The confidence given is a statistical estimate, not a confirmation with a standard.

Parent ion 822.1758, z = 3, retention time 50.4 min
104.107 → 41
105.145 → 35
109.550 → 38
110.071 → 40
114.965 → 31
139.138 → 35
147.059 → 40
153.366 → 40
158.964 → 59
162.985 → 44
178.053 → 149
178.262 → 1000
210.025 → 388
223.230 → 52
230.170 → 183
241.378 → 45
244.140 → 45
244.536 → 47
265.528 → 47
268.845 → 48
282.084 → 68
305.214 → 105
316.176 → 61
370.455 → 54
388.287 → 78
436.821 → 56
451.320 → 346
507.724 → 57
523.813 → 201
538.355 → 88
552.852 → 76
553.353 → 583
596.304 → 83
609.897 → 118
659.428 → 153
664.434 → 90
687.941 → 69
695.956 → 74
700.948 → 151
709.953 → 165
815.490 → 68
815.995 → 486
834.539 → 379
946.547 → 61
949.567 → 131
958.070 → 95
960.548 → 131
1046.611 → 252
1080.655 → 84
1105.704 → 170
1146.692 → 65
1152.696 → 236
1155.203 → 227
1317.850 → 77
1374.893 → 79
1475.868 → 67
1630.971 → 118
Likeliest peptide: (tmtpro)-RK(tmtpro)PDIVTPN(deam)GLNVK(tmtpro) (0.99)
Elemental formula: C92[13C]21H193N23[15N]6O30
Backbone bonds with an ion: 9 of 13
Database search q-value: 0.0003
Marked peaks:
305.214  whole tag
451.320  y1
523.813  y7^2
553.353  b4^2
596.304  internal PN(deam)GLNV
609.897  b5^2
659.428  b6^2
664.434  y3
700.948  b7-H2O^2
709.953  b7^2
815.995  b9^2
834.539  y5
949.567  y6
958.070  b12^2
1046.611  y7
1105.704  b4
1317.850  b6
1630.971  b9

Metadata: Source species: Mus musculus. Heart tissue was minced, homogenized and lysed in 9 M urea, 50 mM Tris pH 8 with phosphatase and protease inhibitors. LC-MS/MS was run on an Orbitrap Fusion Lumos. Digested with trypsin. Data were collected with HCD fragmentation on Orbitrap Fusion Lumos.